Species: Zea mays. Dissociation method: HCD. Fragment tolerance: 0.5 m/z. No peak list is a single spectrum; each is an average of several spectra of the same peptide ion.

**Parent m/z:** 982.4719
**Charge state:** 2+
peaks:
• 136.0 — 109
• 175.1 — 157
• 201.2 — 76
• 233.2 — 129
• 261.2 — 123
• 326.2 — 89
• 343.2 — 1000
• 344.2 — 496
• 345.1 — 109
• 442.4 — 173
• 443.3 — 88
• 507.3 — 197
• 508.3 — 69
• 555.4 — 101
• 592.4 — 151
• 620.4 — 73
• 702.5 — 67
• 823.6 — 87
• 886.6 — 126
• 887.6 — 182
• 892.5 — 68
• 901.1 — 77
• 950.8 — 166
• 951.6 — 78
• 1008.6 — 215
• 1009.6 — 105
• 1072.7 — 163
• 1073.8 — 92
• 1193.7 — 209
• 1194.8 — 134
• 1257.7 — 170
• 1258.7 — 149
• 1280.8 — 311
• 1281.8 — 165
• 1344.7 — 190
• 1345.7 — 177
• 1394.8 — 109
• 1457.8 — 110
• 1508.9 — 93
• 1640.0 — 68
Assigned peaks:
175.1,y1 +R
343.2,y3 +PA
442.4,y4 +V
555.4,y5 +L
702.5,y6 +M(ox)
887.6,y8 +NA
1072.7,y10 +GQ
1257.7,y12 +GQ
1344.7,y13 +S
1457.8,y14 +L
901.1,y17(2+) +PMD
261.2,b2 +YP
507.3,b4 +MD
620.4,b5 +L
892.5,b8 +SGQ
326.2,y3-17
233.2,a2
592.4,a5
1073.8,y10 isotope
1258.7,y12 isotope
1345.7,y13 isotope
Call: YPMDLSGQGQNAM(ox)LVPAR (0.99)
Calculated monoisotopic mass: 1962.9292 Da
Order not fixed by the main ion series: M3-D4, G7-Q8, G9-Q10, N11-A12, P16-A17